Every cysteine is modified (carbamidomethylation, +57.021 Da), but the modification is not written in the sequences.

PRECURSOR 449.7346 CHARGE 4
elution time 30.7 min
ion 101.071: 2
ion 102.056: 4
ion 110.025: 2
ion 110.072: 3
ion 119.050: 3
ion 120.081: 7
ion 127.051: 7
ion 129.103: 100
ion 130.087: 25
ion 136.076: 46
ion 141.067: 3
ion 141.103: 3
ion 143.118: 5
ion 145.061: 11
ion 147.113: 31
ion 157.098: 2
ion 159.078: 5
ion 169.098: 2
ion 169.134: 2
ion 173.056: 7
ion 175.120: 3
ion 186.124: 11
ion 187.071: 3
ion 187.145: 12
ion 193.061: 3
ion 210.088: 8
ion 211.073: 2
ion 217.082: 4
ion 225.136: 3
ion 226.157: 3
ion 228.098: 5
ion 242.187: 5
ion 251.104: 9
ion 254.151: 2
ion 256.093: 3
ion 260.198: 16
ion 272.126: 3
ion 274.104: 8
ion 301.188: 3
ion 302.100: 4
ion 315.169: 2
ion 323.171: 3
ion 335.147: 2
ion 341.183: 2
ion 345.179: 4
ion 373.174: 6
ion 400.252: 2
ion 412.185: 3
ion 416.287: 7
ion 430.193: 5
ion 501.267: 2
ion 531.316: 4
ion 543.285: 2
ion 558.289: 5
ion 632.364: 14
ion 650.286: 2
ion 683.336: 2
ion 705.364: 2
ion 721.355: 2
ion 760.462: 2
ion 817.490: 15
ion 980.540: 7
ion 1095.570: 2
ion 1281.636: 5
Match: DGTLKGEDYGKTDGVIK [0.99]
PTMs: none
Formula: C77H126N20O29
Intensity explained: 74%
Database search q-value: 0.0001
Protein match: FMN-binding domain-containing protein (HMPREF9195_02234, A0AA87TE18)
Protein positions: 87-103
Observed mass: 1794.909 Da
Explained peaks: 129.103 [y1-H2O], 136.076 [imm. Y], 147.113 [y1], 130.087 [y1-NH3], 260.198 [y2], 632.364 [y6], 186.124 [int KG], 145.061 [a2], 274.104 [b3], 980.540 [y9], 416.287 [y4], 173.056 [b2], 373.174 [int TDGV], 1281.636 [y12], 242.187 [y2-H2O], 159.078 [int GT], 430.193 [int KGED], 531.316 [y5], 102.056 [imm. E], 345.179 [int KTD], 302.100 [int GED], 217.082 [int TD], 272.126 [int DGV], 256.093 [b3-H2O], 141.067 [int GT-H2O], 187.071 [int GE], 315.169 [int KGE], 705.364 [y13^2], 683.336 [b7-H2O], 1095.570 [y10], 157.098 [int GV], 760.462 [y7]

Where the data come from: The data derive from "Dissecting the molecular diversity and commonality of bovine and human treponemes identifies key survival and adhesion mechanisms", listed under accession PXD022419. Protease for the digest: trypsin. Acquisition instrument: Q Exactive.